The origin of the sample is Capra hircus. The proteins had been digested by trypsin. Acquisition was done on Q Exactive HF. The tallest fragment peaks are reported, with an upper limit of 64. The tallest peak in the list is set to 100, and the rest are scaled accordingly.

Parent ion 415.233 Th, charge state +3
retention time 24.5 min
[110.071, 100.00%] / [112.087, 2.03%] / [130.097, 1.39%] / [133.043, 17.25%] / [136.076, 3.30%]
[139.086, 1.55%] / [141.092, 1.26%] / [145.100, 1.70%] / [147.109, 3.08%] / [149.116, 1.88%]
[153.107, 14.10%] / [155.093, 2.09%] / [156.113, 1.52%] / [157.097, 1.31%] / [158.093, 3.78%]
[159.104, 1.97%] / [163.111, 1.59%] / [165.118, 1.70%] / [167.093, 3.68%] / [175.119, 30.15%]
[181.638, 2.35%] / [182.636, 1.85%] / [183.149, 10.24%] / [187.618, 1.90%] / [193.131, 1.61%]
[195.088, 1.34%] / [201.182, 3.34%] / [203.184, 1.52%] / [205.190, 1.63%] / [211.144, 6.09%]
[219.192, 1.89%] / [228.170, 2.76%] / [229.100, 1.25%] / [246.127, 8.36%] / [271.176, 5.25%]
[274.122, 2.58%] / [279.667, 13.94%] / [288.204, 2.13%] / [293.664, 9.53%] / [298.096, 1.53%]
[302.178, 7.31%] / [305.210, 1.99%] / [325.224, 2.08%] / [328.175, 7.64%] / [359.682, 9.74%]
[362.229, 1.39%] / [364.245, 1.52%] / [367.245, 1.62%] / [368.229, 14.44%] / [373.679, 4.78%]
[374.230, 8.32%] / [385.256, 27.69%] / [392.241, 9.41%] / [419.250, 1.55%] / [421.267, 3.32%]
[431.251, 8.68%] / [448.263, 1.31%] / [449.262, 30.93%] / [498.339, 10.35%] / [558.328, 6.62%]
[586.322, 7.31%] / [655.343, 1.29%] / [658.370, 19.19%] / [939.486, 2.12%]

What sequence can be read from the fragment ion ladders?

The precursor is at m/z 415.233, its charge is 3+, and its neutral mass is 1242.677 Da.

Take water plus a proton (19.018) as the start and read the y series from the C-terminus:
y1 175.119: +156.101 = R
y2 288.204: +113.085 = L/I
y3 385.256: +97.052 = P
y4 498.339: +113.083 = L/I
y5 658.370: +160.031 = C(+57.02)
Between the last y ion and the whole peptide (MH+): 585.31 = a stretch that the mass alone does not identify

b series | from N-terminus | start H+ (1.007):
b1 392.241: +391.234 = S with the terminal +304.21
b2 449.262: +57.021 = G
b3 586.322: +137.060 = H

The match is the peptide (itraq8)-SGHC(cam)IPLR. Its calculated mass is 1242.681 Da. The mass differences alone cannot distinguish L from I.

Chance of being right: 99%
Interpreted peaks:
| m/z | ion |
|---|---|
| 110.071 | H immonium |
| 112.087 | R-NH3 immonium |
| 133.043 | C(cam) immonium |
| 158.093 | y(1)-NH3 |
| 167.093 | internal GH-CO |
| 175.119 | y(1) |
| 183.149 | internal IP-CO |
| 193.131 | y(3)++ |
| 195.088 | internal GH |
| 211.144 | internal IP |
| 246.127 | internal C(cam)I-CO |
| 271.176 | y(2)-NH3 |
| 274.122 | internal C(cam)I |
| 288.204 | y(2) |
| 293.664 | b(3)++ |
| 298.096 | internal HC(cam) |
| 305.210 | intact tag |
| 364.245 | a(1) |
| 367.245 | y(3)-H2O |
| 368.229 | y(3)-NH3 |
| 373.679 | b(4)++ |
| 385.256 | y(3) |
| 392.241 | b(1) |
| 421.267 | a(2) |
| 431.251 | b(2)-H2O |
| 449.262 | b(2) |
| 498.339 | y(4) |
| 558.328 | a(3) |
| 586.322 | b(3) |
| 658.370 | y(5) |